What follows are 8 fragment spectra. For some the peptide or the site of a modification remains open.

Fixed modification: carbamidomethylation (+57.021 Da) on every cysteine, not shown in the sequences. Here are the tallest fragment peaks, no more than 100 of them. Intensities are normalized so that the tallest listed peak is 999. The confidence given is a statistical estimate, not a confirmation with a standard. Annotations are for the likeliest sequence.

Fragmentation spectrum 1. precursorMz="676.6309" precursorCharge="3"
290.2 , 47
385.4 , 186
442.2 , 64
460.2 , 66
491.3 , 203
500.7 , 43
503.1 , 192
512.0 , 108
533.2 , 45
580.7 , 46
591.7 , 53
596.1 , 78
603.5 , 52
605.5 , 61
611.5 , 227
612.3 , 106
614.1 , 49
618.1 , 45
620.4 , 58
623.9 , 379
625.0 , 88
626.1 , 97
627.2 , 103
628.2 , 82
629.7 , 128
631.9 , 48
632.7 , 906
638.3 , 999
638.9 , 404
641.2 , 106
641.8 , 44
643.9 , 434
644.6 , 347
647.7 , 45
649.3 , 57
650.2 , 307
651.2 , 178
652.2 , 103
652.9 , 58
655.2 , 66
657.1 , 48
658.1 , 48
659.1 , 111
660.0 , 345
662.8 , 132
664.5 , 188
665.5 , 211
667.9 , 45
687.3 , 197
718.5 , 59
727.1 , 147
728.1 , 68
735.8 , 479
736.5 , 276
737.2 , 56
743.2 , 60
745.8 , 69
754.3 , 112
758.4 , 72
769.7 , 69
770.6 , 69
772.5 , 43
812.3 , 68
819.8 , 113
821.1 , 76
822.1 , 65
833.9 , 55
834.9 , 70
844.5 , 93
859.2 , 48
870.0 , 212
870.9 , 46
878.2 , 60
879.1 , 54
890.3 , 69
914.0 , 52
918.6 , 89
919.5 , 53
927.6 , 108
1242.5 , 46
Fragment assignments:
385.4 y6^2
512.0 y8^2
638.9 y10^2
491.3 y12^3
819.8 y13^2
655.2 b5
927.6 b15^2
460.2 b4-H3PO4
918.6 b15-H2O^2
627.2 a5
503.1 b9-H3PO4^2 or y8-H2O^2
629.7 b11-H3PO4^2 or y10-H2O^2
687.3 y11^2 or y12-H3PO4^2
870.0 b14^2 or y14^2
643.9 parent-H3PO4^3
Putative peptide: CETS(+79.97)PPSS(+79.97)PRPLRLDR
ID confidence: fairly high, 85%
Other possibilities: CETS(+79.97)PPS(+79.97)SPRPLRLDR, very low, 10%
Order not fixed by the main ion series: C1-T3, S7-S8, P9-R10, P11-D15

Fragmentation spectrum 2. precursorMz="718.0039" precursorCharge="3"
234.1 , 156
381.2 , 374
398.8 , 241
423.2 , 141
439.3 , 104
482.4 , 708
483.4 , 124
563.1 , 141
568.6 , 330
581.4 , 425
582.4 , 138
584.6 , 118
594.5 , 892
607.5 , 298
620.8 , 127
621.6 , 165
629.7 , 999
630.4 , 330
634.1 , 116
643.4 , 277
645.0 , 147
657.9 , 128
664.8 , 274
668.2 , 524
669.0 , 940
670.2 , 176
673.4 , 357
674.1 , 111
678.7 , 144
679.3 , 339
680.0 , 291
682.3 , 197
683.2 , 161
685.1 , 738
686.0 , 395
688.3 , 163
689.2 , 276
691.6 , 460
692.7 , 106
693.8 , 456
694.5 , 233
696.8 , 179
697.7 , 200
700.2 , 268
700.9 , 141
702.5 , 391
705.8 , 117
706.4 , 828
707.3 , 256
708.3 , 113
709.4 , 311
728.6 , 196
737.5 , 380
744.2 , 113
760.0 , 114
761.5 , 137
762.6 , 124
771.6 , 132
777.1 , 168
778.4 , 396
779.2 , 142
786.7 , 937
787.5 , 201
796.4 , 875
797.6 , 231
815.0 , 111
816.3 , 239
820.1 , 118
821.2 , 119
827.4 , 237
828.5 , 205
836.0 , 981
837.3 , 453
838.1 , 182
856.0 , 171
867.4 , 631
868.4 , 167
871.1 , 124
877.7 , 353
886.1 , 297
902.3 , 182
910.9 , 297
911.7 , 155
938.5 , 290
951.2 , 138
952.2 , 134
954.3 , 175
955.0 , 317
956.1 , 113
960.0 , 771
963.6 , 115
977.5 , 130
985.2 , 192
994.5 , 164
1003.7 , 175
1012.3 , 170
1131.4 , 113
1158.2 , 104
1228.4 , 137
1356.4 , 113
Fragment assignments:
234.1 y2
381.2 y3
482.4 y4
581.4 y5
709.4 y6
796.4 y7
398.8 y7^2
867.4 y8
938.5 y9
584.6 y11^2
643.4 b11^2
836.0 b15^2
960.0 b17^2
963.6 y18-H3PO4^2
594.5 b11-H3PO4^2
673.4 b13-H3PO4^2
737.5 b14-H3PO4^2
837.3 b16-H3PO4^2
994.5 b18-H2O^2
1003.7 b18^2 or y18-H2O^2
685.1 parent-H3PO4^3
483.4 y4+i
582.4 y5+i
797.6 y7+i
868.4 y8+i
Putative peptide: KLS(+79.97)IGQYDNDAASQVTFSK
ID confidence: high, 99%
Order not fixed by the main ion series: K1-D8, N9-D10, S18-K19

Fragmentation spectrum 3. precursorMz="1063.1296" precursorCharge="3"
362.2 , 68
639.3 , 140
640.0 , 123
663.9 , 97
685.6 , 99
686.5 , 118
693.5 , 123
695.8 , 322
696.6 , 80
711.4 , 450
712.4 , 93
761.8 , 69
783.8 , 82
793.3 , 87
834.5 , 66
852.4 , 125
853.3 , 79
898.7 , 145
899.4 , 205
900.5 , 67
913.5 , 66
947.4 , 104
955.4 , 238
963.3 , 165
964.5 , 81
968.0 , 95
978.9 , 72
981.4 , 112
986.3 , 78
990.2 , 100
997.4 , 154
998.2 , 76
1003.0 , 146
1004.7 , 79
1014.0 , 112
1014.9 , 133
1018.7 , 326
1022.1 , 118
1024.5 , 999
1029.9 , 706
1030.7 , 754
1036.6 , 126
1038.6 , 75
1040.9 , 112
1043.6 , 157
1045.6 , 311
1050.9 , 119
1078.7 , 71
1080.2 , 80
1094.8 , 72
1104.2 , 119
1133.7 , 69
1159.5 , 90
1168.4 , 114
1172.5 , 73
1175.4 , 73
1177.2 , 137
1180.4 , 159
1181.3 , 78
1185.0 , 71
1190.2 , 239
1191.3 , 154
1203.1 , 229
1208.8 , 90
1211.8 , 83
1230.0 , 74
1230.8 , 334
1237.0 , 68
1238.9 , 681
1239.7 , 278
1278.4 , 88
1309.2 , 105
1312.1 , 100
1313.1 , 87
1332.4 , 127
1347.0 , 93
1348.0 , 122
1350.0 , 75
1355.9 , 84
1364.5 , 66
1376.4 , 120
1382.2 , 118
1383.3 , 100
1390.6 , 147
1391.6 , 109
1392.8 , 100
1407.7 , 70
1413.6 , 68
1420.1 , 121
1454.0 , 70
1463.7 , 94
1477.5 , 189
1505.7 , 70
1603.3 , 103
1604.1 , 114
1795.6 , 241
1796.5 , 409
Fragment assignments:
362.2 y3
685.6 y6
852.4 y7
1208.8 y10
955.4 y16^2
1238.9 y21^2
1332.4 y22^2
711.4 b6
1024.5 b9
1278.4 b11
1104.2 b19^2
1168.4 b20^2
1413.6 b24^2
1477.5 b25^2
834.5 y7-H2O
1211.8 y11-H3PO4
1230.0 y21-H2O^2
1180.4 b11-H3PO4
639.3 b12-H3PO4^2
1505.7 b14-H3PO4
1045.6 b18-H2O^2
1159.5 b20-H2O^2
1203.1 b21-H3PO4^2
1364.5 b24-H3PO4^2
981.4 y8 or b17-H2O^2
990.2 y17-H3PO4^2 or b17^2
1030.7 parent-H3PO4^3
712.4 b6+i
853.3 y7+i
1181.3 b11-H3PO4+i
Putative peptide: GHTQTWPDTSS(+79.97)PEVM(+15.99)QTQVES(+79.97)PLLQSK
ID confidence: medium, 75%
Other possibilities: GHTQTWPDTS(+79.97)SPEVM(+15.99)QTQVES(+79.97)PLLQSK, very low, 20%

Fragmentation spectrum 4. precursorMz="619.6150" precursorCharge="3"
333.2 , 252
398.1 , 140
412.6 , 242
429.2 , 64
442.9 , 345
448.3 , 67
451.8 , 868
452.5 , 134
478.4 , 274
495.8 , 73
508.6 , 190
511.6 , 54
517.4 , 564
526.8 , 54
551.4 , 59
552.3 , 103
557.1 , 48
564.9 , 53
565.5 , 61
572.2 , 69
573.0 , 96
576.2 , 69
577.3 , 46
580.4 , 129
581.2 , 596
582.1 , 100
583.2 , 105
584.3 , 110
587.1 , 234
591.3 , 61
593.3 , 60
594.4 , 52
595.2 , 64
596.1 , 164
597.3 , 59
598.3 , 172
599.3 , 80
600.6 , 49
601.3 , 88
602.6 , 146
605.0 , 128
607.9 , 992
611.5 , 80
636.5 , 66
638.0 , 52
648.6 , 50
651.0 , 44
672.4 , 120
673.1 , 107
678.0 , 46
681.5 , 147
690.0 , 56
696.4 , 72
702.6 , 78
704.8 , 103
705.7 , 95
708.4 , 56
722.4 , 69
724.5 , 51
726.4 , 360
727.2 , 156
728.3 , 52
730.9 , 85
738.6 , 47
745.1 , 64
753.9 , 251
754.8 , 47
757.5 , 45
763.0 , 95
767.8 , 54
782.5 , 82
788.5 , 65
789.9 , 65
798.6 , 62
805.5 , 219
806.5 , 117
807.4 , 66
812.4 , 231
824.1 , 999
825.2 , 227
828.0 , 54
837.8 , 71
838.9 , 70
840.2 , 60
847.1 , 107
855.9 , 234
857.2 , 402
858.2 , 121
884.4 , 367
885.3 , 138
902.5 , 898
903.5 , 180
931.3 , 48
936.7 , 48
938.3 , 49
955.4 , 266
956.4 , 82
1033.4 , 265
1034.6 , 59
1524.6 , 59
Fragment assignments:
333.2 y2
448.3 y3
576.2 y4
805.5 y6
902.5 y7
451.8 y7^2
1033.4 y8
517.4 y8^2
581.2 y9^2
638.0 y10^2
681.5 y11^2
583.2 b5
824.1 b7
412.6 b7^2
955.4 b8
478.4 b8^2
526.8 b9^2
1524.6 b13
763.0 b13^2
855.9 b14^2
442.9 y7-H2O^2
672.4 y11-H2O^2
598.3 b6-H3PO4
726.4 b7-H3PO4
429.2 b8-H3PO4^2
753.9 b13-H2O^2
847.1 b14-H2O^2
587.1 parent-H3PO4^3
599.3 b6-H3PO4+i
727.2 b7-H3PO4+i
806.5 y6+i
825.2 b7+i
903.5 y7+i
956.4 b8+i
1034.6 y8+i
Putative peptide: S(+79.97)QSLSLQMPTQQDWK
ID confidence: fairly high, 90%
Other possibilities: SQS(+79.97)LSLQMPTQQDWK, very low, 5%
Order not fixed by the main ion series: S1-L4, T10-Q11

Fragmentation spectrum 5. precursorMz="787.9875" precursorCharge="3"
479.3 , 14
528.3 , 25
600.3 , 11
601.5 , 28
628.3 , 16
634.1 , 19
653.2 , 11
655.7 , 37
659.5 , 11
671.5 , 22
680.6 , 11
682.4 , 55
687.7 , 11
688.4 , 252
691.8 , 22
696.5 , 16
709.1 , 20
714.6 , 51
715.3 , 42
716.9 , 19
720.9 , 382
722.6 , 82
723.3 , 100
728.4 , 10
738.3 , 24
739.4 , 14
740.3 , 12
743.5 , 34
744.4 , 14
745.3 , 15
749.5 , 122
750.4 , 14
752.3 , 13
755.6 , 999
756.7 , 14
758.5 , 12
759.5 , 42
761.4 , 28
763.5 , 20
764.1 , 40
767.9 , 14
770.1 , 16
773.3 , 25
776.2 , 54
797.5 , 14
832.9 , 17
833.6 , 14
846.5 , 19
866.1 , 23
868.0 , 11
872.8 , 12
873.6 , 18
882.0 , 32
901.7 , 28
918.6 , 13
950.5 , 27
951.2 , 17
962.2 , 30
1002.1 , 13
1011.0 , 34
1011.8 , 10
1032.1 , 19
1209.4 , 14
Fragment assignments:
528.3 y9^2
882.0 y16^2
950.5 y17^2
720.9 y19^3
671.5 b6
773.3 y7-H3PO4
901.7 y17-H3PO4^2
761.4 b15-H3PO4^2
1011.0 b19-H3PO4^2
688.4 y18^3 or y19-H3PO4^3
755.6 parent-H3PO4^3
Putative peptide: SDPYHATTGPLS(+79.97)PSKDCGS(+79.97)PK
ID confidence: fairly high, 90%
Other possibilities: SDPYHATTGPLSPS(+79.97)KDCGS(+79.97)PK, very low, 5%
Order not fixed by the main ion series: S1-D2, P3-Y4, T7-S12, P13-K21

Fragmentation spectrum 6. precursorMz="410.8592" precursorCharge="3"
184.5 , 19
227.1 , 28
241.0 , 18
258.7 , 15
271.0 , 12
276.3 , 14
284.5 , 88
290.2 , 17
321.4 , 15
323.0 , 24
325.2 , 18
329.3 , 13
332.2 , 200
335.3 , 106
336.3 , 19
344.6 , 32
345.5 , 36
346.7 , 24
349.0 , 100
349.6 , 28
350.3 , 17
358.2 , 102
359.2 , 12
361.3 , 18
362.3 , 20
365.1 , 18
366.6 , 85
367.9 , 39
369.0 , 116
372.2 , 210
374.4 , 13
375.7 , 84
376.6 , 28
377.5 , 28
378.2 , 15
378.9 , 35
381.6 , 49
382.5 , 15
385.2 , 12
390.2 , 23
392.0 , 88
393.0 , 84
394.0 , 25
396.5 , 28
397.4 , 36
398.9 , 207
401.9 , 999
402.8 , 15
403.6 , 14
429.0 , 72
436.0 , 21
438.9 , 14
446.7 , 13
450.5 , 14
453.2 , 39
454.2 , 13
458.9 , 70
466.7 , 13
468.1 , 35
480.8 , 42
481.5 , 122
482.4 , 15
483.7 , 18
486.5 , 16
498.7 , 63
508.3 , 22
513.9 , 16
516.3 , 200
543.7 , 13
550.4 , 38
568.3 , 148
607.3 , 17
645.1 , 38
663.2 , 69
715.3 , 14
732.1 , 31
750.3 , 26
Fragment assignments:
349.0 y3
516.3 y4
663.2 y5
750.3 y6
375.7 y6^2
480.8 y8^2
568.3 b6
284.5 b6^2
358.2 b7^2
332.2 y5^2 or y3-NH3
Putative peptide: RGGPISFS(+79.97)SSR
ID confidence: low, 40%
Other possibilities: RGGPISFSSS(+79.97)R, very low, 30%; RGGPISFSS(+79.97)SR, very low, 25%

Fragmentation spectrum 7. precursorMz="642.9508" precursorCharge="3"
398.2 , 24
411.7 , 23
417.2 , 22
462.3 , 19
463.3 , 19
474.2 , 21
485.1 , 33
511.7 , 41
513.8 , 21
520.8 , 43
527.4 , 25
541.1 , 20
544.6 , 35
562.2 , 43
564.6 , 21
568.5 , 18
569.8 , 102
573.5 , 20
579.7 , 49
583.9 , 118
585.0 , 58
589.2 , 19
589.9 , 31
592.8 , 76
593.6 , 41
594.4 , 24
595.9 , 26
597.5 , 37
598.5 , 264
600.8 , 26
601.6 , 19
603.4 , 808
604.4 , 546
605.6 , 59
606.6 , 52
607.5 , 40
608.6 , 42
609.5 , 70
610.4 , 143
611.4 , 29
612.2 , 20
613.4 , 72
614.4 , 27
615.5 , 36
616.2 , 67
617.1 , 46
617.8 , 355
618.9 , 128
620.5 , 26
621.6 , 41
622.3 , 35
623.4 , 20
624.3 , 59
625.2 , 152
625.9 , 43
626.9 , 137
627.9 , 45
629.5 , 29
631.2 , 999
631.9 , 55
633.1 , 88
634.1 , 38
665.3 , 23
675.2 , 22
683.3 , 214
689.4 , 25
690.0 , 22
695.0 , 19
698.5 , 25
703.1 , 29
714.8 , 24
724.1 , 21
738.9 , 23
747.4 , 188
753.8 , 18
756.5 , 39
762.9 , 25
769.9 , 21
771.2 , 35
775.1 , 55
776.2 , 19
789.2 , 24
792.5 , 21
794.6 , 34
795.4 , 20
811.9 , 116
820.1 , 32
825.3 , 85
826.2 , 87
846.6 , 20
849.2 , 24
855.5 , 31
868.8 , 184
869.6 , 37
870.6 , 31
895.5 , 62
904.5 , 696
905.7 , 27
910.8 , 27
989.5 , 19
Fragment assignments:
562.2 y5
398.2 b3
569.8 b9^2
626.9 b10^2
683.3 b11^2
747.4 b12^2
811.9 b13^2
868.8 b14^2
904.5 b15^2
603.4 b15^3
617.8 b10-H2O^2
610.4 parent-H3PO4^3
Putative peptide: RLKS(+79.97)STS(+79.97)FANIQENAT
ID confidence: low, 45%
Other possibilities: RLKSS(+79.97)TS(+79.97)FANIQENAT, very low, 20%; RLKS(+79.97)ST(+79.97)SFANIQENAT, very low, 10%; RLKS(+79.97)S(+79.97)TSFANIQENAT, very low, 10%

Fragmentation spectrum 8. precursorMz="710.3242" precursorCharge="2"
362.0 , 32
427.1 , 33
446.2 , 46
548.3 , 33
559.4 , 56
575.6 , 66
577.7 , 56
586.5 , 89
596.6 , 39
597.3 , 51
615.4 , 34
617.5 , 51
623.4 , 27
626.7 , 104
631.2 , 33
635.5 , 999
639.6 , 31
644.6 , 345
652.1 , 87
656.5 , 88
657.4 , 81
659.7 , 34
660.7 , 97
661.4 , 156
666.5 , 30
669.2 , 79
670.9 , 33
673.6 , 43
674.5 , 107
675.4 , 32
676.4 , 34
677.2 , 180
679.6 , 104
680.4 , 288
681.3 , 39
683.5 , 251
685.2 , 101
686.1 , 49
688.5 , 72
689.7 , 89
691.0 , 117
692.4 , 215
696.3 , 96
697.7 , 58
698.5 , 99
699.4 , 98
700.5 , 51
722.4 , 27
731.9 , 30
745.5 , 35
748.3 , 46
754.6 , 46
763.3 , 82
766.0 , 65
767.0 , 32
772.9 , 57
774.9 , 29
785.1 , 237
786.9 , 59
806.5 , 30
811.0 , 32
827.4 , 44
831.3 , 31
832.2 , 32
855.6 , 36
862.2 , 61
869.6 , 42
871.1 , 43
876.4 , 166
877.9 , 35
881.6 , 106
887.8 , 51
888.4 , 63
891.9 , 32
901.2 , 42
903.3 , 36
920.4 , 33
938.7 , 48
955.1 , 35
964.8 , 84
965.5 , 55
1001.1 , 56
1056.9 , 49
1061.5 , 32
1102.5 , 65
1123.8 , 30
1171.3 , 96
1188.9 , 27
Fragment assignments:
548.3 y5
635.5 y6
763.3 y7
876.4 y8
785.1 b6
1102.5 b9
446.2 b4-H3PO4
559.4 b5-H3PO4
903.3 b8-H3PO4
1171.3 b10-H2O
661.4 parent-H3PO4^2
Putative peptide: TQS(+79.97)FLQSETSVI
ID confidence: medium, 80%
Other possibilities: T(+79.97)QSFLQSETSVI, very low, 15%

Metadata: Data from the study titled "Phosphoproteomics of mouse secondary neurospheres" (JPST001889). The sample analysed here came from Mus musculus. Peptides were produced with trypsin as the protease. Acquisition instrument: LTQ Orbitrap. Fragment masses are of low resolution, good to about 0.5 m/z.